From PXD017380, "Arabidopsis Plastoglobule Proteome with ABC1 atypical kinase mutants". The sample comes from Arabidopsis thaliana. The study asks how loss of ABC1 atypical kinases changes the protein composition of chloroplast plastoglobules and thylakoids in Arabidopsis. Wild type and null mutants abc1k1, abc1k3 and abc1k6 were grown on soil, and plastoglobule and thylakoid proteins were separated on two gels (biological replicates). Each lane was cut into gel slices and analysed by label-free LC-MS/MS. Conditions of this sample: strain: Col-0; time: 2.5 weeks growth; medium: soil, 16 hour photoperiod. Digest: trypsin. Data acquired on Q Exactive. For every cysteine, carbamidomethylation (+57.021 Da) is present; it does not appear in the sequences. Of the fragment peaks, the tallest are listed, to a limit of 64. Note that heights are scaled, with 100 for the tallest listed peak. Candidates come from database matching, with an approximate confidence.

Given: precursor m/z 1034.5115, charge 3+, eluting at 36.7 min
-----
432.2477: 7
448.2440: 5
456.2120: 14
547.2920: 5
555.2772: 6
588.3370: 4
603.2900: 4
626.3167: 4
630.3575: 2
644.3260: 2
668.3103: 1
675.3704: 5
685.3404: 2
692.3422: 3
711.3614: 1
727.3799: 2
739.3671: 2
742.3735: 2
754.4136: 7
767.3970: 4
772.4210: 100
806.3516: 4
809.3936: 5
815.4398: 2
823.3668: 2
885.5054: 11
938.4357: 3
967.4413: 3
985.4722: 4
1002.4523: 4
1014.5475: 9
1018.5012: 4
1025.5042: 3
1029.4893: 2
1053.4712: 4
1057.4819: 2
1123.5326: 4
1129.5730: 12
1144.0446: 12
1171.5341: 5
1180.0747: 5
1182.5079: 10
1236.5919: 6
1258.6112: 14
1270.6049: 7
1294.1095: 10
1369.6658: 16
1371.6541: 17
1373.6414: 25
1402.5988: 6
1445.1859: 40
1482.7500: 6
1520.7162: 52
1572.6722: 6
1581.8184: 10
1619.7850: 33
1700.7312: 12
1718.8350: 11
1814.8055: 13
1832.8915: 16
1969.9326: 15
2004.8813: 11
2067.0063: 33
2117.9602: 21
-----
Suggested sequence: IVFK[Formyl]NNAGYPHNVVFDEDEIPSGVDVAK
Estimated probability: 0.90
Other contenders: nothing close
Chemical formula: C140H209N35O45 | Bonds covered: 19 of 27 | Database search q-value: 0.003 | Source protein: Plastocyanin major isoform, chloroplastic (DRT112, P42699) | Position in protein: 95-122 | Species: Arabidopsis thaliana | Measured neutral mass: 3100.513 Da | Order not fixed by the main ion series: I1-V2, K4-N5, N6-A7, G8-Y9, G23-V24, D25-K28
Fragment annotation:
- y4, 432.2477
- int(PSGVD), 456.2120
- int(PSGVDV), 555.2772
- y6, 588.3370
- b11-H2O^2, 626.3167
- b5, 630.3575
- y7, 675.3704
- b12^2, 692.3422
- b6-NH3, 727.3799
- y8-H2O, 754.4136
- y8, 772.4210
- b7, 815.4398
- y9, 885.5054
- y18^2, 985.4722
- y10, 1014.5475
- b9-NH3, 1018.5012
- y19-NH3^2, 1025.5042
- y11, 1129.5730
- y21^2, 1144.0446
- y23^2, 1236.5919
- y12, 1258.6112
- y25^2, 1371.6541
- y13, 1373.6414
- y26^2, 1445.1859
- b13, 1482.7500
- y14, 1520.7162
- b14, 1581.8184
- y15, 1619.7850
- y16, 1718.8350
- y17, 1832.8915
- y18, 1969.9326
- y19, 2067.0063